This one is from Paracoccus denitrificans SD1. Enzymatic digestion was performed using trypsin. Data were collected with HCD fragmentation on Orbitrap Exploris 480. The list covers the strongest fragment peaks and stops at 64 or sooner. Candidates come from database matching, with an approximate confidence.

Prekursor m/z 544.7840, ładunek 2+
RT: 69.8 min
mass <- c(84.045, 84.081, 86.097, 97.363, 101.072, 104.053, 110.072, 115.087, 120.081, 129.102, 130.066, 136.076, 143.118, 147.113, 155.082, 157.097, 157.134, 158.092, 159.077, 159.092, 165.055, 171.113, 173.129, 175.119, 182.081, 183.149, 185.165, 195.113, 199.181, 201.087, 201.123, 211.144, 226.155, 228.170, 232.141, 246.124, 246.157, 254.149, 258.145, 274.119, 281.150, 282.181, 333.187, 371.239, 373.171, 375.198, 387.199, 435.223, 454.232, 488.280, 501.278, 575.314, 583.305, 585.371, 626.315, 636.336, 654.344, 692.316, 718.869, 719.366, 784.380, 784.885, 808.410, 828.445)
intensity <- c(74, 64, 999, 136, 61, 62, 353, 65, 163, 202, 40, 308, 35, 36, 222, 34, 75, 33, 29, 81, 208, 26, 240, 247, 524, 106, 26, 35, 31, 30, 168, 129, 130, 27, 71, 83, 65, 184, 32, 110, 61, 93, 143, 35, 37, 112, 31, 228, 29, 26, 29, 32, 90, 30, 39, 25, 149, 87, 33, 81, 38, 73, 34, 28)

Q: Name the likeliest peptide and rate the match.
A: SLGDPLAPGVY
Assignment confidence: very strong

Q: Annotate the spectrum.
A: Imm-L/I at 86.097; int(GV-28) at 129.102; Imm-Y at 136.076; int(LG-28) at 143.118; int(PG) at 155.082; int(GV) at 157.097; int(LG) at 171.113; a2 at 173.129; y1 at 182.081; int(PL-28) at 183.149; b2 at 201.123; int(PL) at 211.144; int(PGV) at 254.149; b3 at 258.145; y2 at 281.150; int(PLA) at 282.181; b4 at 373.171; y4 at 435.223; b6 at 583.305; b7-18 at 636.336; b7 at 654.344; b9 at 808.410

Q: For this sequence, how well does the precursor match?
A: Expected m/z 544.7848; deviation -1.4 ppm.

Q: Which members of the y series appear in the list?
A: y1, y2 and y4.

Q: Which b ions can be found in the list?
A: b2, b3, b4, b6, b7 and b9.

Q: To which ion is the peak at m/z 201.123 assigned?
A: The peak at m/z 201.123 comes from b2, that is, the first 2 residues (SL), charge 1+.